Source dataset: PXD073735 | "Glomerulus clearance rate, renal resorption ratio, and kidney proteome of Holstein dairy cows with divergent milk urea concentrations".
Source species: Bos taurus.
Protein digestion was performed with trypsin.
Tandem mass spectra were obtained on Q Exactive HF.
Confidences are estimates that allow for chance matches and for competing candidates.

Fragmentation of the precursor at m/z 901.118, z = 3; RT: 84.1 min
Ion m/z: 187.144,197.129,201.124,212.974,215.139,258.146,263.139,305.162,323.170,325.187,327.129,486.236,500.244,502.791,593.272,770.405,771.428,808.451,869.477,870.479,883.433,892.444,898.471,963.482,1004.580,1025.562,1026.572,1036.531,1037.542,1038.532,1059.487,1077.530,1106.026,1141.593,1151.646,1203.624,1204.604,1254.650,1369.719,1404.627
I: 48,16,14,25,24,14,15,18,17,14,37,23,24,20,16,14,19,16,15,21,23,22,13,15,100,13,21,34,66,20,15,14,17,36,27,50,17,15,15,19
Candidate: SGSLEFSIAGQPNDFFPVQVSFISK
Posterior probability: 0.60
Could also be: none of these, 0.40
Observed mass: 2700.332 Da
Peaks accounted for: [(1004.58, "y9"), (327.13, "PND internal"), (1151.65, "y10"), (892.44, "b9"), (502.79, "y9++"), (808.45, "y7"), (325.19, "PVQ internal"), (258.15, "GSL internal"), (1077.53, "b11")]